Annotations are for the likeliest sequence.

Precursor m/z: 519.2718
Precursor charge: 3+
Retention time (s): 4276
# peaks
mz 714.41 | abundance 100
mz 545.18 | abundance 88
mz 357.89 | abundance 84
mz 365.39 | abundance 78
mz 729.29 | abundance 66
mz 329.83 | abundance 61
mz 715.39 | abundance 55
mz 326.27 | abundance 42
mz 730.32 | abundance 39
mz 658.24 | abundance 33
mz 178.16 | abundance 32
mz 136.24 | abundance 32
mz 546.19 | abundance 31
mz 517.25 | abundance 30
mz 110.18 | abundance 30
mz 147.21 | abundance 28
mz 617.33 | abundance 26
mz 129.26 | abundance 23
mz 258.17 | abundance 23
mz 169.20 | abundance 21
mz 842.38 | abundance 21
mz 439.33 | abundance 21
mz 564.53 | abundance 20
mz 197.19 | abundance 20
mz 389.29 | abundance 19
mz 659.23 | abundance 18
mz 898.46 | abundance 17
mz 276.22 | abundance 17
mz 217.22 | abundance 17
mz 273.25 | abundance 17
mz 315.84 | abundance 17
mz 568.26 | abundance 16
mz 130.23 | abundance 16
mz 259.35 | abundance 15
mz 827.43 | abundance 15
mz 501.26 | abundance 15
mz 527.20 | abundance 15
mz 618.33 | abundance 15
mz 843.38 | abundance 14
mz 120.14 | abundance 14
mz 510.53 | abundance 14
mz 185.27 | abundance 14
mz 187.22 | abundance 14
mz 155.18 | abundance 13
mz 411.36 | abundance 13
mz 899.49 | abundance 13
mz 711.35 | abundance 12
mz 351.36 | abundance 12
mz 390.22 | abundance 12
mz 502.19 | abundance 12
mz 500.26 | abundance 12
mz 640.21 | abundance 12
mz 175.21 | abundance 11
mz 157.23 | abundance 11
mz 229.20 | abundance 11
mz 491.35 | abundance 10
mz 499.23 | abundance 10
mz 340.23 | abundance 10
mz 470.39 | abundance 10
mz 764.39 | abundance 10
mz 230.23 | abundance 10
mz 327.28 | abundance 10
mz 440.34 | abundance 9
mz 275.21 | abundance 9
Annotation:
mz,ion
276.22,y_2+ +EK
389.29,y_3+ +I
617.33,y_5+ +VE
714.41,y_6+ +P
357.89,y_6++
827.43,y_7+ +L
898.46,y_8+ +A
545.18,b_4+
273.25,b_4++
658.24,b_5+ +I
329.83,b_5++
729.29,b_6+ +A
365.39,b_6++
842.38,b_7+ +L
470.39,b_8++ +P
258.17,y_2-H2O+
500.26,y_4-H2O+
501.26,y_4-NH3+
527.20,b_4-H2O+
640.21,b_5-H2O+
178.16,a_1+
147.21,y_1+ or b_2++
110.18,imm(H)
136.24,imm(Y)
546.19,b_4+ 13C
659.23,b_5+ 13C
715.39,y_6+ 13C
730.32,b_6+ 13C
843.38,b_7+ 13C
899.49,y_8+ 13C
ID: [Acetyl]-YSDHIALPVEIEK, probability 0.85; another sequence or form, probability 0.15
Molecular formula: C71H110N16O23
Monoisotopic mass: 1554.7930 Da
Explained intensity: 66%
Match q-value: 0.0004
Residues whose order the peaks leave open: Y1-H4, V9-E10, E12-K13

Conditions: In terms of species, the sample is from Salmonella phage SPN3US. Recorded for this sample: material: cells; medium: M9CA medium with glucose. Proteolytic enzyme: trypsin. MS/MS acquired on Orbitrap Fusion Lumos. Fragment tolerance: 0.5 m/z.